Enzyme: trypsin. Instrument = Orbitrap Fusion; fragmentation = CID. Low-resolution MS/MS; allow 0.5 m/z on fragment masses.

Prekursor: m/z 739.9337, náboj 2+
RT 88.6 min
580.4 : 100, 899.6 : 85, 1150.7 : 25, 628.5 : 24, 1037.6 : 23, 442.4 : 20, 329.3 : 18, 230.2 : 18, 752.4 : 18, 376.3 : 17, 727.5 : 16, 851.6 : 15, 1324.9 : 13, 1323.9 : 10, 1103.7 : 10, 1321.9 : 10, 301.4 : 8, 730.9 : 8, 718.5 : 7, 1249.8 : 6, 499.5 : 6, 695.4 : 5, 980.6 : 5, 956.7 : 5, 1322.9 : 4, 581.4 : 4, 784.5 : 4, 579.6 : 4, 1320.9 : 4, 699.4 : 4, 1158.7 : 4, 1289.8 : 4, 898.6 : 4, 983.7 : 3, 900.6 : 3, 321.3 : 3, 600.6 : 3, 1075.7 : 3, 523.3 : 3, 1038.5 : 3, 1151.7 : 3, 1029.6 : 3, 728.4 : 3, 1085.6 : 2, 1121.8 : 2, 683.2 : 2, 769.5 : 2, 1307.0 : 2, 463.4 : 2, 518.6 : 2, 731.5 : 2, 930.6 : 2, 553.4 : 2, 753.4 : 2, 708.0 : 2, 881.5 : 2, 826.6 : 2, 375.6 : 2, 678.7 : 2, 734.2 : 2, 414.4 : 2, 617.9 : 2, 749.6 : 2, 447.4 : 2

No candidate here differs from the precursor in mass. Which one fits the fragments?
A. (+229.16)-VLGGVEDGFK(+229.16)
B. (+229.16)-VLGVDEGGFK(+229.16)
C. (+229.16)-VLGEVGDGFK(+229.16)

Candidate C. In terms of matched b and y ions, the counts are 14 for A, 13 for B and 18 for C.

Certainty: 0.99
Fragment ions: 376.3 = y1 +K(+229.16), 523.3 = y2 +F, 580.4 = y3 +G, 695.4 = y4 +D, 752.4 = y5 +G, 851.6 = y6 +V, 980.6 = y7 +E, 1037.6 = y8 +G, 1150.7 = y9 +L, 329.3 = b1 +(+229.16)-V, 442.4 = b2 +L, 499.5 = b3 +G, 628.5 = b4 +E, 727.5 = b5 +V, 784.5 = b6 +G, 899.6 = b7 +D, 956.7 = b8 +G, 1103.7 = b9 +F, 881.5 = b7-18, 1085.6 = b9-18, 301.4 = a1, 414.4 = a2, 600.6 = a4, 1075.7 = a9, 581.4 = y3 isotope, 728.4 = b5 isotope, 753.4 = y5 isotope, 900.6 = b7 isotope, 1038.5 = y8 isotope, 1151.7 = y9 isotope